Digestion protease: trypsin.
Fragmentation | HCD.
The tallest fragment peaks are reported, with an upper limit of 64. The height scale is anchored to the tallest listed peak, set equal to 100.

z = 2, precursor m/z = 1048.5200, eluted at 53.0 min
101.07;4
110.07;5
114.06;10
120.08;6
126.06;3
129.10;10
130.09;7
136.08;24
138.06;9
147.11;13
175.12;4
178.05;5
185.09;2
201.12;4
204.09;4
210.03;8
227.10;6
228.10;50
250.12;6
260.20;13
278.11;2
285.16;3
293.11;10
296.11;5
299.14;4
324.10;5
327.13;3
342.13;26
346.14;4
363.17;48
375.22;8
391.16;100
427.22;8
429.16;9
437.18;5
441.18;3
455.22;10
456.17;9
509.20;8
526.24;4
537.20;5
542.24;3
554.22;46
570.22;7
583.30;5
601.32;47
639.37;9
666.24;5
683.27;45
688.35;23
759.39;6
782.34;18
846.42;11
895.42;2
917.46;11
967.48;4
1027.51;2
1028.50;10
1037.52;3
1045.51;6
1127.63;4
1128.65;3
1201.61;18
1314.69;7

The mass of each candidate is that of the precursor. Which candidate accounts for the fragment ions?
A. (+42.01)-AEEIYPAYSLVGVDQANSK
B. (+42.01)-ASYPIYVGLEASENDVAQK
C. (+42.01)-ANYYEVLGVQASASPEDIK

Best fit: C
Matched fragment ions of the b and y series: 3 for A, 2 for B and 18 for C.

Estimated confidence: strong, 90%
Ions assigned: {"y_1": 147.11, "y_2": 260.20, "y_3": 375.22, "y_5": 601.32, "y_6": 688.35, "y_7": 759.39, "y_8": 846.42, "y_9": 917.46, "y_10": 1045.51, "y_12": 1201.61, "y_13": 1314.69, "b_1": 114.06, "b_2": 228.10, "b_3": 391.16, "b_4": 554.22, "b_5": 683.27, "b_6": 782.34, "b_7": 895.42, "y_1-H2O": 129.10, "y_1-NH3": 130.09, "y_10-H2O": 1027.51, "y_10-NH3": 1028.50, "b_4-NH3": 537.20, "b_5-NH3": 666.24, "a_3": 363.17, "int. SP": 185.09, "int. PE": 227.10, "int. NY-CO": 250.12, "int. NY": 278.11, "int. GVQ": 285.16, "int. YE": 293.11, "int. YY-CO": 299.14, "int. YY": 327.13, "int. PED": 342.13, "int. SPED": 429.16, "int. NYY": 441.18, "int. PEDI": 455.22, "int. YYE": 456.17, "int. NYYE": 570.22, "Imm-Q": 101.07, "Imm-Y": 136.08}